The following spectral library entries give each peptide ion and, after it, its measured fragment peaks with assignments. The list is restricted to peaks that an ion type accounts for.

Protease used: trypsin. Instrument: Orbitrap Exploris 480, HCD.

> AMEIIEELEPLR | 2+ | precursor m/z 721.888
102.055(9) <Imm-E>, 175.090(39) <a2>, 175.120(11) <y1>
203.086(42) <b2>, 332.128(86) <b3>, 385.256(39) <y3>
417.219(11) <a4>, 445.213(30) <b4>, 514.300(31) <y4>
627.381(20) <y5>, 756.437(36) <y6>, 885.472(100) <y7>
998.555(92) <y8>, 1111.625(37) <y9>
How sure: good

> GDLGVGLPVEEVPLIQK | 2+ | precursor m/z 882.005
129.103(4) <y1-H2O>, 169.135(3) <internal PV-CO>, 197.129(5) <internal PV>
211.146(3) <internal LP>, 214.118(4) <internal GVG>, 257.163(4) <y2-H2O>
258.145(5) <a3>, 270.181(3) <internal LGV>, 275.173(6) <y2>
286.140(3) <b3>, 325.152(3) <b4-H2O>, 326.173(6) <internal PVE>
327.205(6) <internal LGVG>, 343.162(25) <b4>, 388.256(4) <y3>
414.234(16) <a5>, 424.223(3) <b5-H2O>, 442.231(17) <b5>
452.286(6) <internal PLIQ>, 455.214(8) <internal PVEE>, 471.255(4) <a6>
481.239(12) <b6-H2O>, 499.251(15) <b6>, 554.285(12) <internal PVEEV>
576.337(18) <y10^2>, 584.339(17) <a7>, 594.326(21) <b7-H2O>
598.393(63) <y5>, 612.338(18) <b7>, 697.459(6) <y6>
826.504(6) <y7>, 873.481(4) <prec-NH3^2>, 955.542(7) <y8>
1151.668(100) <y10>, 1264.756(5) <y11>, 1321.768(27) <y12>
How sure: firm

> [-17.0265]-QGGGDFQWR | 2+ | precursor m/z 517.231
115.051(7) <internal GG>, 120.081(26) <Imm-F>, 158.093(4) <y1-NH3>
169.061(12) <b2>, 173.056(3) <internal GD>, 175.119(45) <y1>
198.087(13) <a3>, 226.083(5) <b3>, 230.077(24) <internal GGD>
235.109(5) <internal DF-CO>, 255.109(18) <a4>, 263.103(3) <internal DF>
276.136(6) <internal FQ>, 283.104(29) <b4>, 318.667(7) <y4^2>
344.172(8) <y2-NH3>, 361.199(100) <y2>, 380.120(5) <b5-H2O>
398.131(82) <b5>, 471.246(6) <y3-H2O>, 472.232(22) <y3-NH3>
489.258(76) <y3>, 508.224(7) <prec-H2O^2>, 545.203(7) <b6>
619.299(12) <y4-NH3>, 636.326(82) <y4>, 751.353(31) <y5>
808.371(7) <y6>, 865.399(4) <y7>
How sure: firm

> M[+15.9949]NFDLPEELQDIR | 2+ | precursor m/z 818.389
175.119(3) <y1>, 198.088(2) <b2-CH4SO>, 245.058(3) <b2-NH3>
262.086(21) <b2>, 262.119(1) <internal NF>, 288.204(11) <y2>
345.156(2) <b3-CH4SO>, 356.145(1) <internal PEE>, 377.144(2) <internal NFD>
381.163(1) <a3>, 391.146(1) <b3-H2O>, 392.126(3) <b3-NH3>
403.227(3) <y3>, 409.155(13) <b3>, 460.181(3) <b4-CH4SO>
500.257(2) <y8^2>, 506.173(2) <b4-H2O>, 507.154(8) <b4-NH3>
524.182(27) <b4>, 531.288(4) <y4>, 573.267(2) <b5-CH4SO>
609.270(6) <a5>, 619.254(1) <b5-H2O>, 620.243(3) <b5-NH3>
637.266(7) <b5>, 644.373(6) <y5>, 712.314(2) <internal PEELQD>
773.417(5) <y6>, 809.880(3) <prec-NH3^2>, 981.507(1) <y8-H2O>
982.491(2) <y8-NH3>, 999.512(100) <y8>, 1112.598(18) <y9>
1227.622(22) <y10>, 1374.696(11) <y11>, 1488.748(1) <y12>
How sure: firm